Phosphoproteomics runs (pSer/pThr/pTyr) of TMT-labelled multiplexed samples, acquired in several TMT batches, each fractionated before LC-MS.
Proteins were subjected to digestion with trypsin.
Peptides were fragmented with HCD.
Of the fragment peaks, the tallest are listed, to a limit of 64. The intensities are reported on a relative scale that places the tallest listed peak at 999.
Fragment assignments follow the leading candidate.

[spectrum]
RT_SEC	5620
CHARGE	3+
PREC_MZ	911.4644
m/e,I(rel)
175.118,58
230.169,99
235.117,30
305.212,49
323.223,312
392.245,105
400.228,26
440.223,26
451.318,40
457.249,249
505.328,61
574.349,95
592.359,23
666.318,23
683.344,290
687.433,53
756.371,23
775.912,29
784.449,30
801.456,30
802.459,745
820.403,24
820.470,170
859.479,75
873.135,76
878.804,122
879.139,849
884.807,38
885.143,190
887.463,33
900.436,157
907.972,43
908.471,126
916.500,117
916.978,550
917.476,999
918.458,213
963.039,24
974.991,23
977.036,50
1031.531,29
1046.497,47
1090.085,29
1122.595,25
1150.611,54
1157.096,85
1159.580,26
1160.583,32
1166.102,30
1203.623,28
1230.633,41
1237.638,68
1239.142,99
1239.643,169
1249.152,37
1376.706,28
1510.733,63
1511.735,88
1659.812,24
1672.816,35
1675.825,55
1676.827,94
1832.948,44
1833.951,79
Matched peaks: -
Best hit: none found
Neutral mass: 2731.371 Da